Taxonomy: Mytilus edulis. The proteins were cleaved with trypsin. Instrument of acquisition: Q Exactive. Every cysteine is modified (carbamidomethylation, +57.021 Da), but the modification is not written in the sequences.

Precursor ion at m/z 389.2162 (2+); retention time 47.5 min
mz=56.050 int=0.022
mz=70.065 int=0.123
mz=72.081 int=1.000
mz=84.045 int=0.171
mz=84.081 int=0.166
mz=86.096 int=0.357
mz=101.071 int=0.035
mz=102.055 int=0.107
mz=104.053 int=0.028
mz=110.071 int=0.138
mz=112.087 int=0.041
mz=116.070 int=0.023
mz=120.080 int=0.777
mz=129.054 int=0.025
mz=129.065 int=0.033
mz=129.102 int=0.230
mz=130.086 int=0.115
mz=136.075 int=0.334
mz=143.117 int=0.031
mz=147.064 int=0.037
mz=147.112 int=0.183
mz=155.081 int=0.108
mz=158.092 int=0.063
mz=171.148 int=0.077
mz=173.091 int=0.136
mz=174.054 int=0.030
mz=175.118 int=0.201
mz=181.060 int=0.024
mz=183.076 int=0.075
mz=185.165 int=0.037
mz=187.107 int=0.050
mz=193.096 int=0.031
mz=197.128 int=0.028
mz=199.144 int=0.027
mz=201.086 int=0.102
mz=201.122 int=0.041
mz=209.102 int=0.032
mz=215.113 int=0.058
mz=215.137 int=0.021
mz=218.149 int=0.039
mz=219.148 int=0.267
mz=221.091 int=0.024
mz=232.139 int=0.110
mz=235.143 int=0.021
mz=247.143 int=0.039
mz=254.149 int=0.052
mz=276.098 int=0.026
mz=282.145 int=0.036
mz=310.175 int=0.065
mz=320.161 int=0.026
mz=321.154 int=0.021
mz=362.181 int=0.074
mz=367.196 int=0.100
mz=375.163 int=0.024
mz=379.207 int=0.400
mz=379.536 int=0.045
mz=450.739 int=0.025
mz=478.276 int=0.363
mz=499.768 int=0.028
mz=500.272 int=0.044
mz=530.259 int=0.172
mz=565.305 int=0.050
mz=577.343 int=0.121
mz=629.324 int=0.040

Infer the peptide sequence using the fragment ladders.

The neutral mass is 776.418 Da for the 2+ precursor at m/z 389.2162.

The y ladder begins at 19.018 (water plus a proton) and is read from the C-terminus:
y1 175.118: +156.100 = R
y2 232.139: +57.021 = G
y3 379.207: +147.068 = F
y4 478.276: +99.069 = V
y5 577.343: +99.067 = V
From the end of the y ladder to the whole peptide (MH+): 200.08 = maybe A + E; order not shown

So far the sequence reads [200.08]VVFGR, with masses in place of the unread parts.

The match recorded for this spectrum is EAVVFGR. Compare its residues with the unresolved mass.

EA weighs 200.080, for the gap of 200.08.
Its calculated mass is 776.418 Da, and the precursor gives 776.418.

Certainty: 99%
Annotated peaks:
y1: 175.12
y2: 232.14
y3: 379.21
y4: 478.28
y5: 577.34
b2: 201.09
y1-NH3: 158.09
y2-NH3: 215.11
y3-NH3: 362.18
b2-H2O: 183.08
b3-H2O: 282.15
a1: 102.06
a2: 173.09
int VV-CO: 171.15
int VV: 199.14
int VF-CO: 219.15
int VF: 247.14
imm(V): 72.08
imm(E-H2O): 84.05
imm(R-NH3): 112.09
imm(F): 120.08